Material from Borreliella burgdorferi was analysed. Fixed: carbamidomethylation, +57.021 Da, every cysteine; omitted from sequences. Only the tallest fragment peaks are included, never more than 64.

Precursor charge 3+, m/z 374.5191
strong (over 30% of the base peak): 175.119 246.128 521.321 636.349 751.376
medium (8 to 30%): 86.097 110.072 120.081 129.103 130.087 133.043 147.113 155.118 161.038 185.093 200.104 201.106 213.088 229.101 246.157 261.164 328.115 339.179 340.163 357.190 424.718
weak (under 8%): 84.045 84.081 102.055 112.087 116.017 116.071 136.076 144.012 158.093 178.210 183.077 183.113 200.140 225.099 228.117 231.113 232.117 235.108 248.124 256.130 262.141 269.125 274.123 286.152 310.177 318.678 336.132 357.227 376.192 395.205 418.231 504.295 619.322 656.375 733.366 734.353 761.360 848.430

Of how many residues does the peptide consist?
Peptide length = 9 residues.

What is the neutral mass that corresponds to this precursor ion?
1120.535 Da = 3 × (m/z − 1.00728).

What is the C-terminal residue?
Arginine (R).

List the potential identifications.
- CIPDDFKAR - 99%

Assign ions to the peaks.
{"175.119": "y1", "246.157": "y2", "521.321": "y4", "261.164": "y4^2", "636.349": "y5", "318.678": "y5^2", "751.376": "y6", "376.192": "y6^2", "848.430": "y7", "424.718": "y7^2", "274.123": "b2", "158.093": "y1-17", "357.227": "y3-17", "504.295": "y4-17", "619.322": "y5-17", "733.366": "y6-18", "734.353": "y6-17", "133.043": "a1", "246.128": "a2", "185.093": "internal-PD-28", "200.140": "internal-KA", "213.088": "internal-PD", "328.115": "internal-PDD", "84.081": "imm K-17", "86.097": "imm L/I", "112.087": "imm R-17", "120.081": "imm F"}

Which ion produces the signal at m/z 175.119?
The peak at m/z 175.119 is the ion y1, which here means the last residue (R), charge 1+.

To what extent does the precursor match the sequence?
Theoretical m/z 374.5185; mass error +1.7 ppm.

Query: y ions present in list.
y1, y2, y4, y5, y6 and y7.

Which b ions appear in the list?
b2.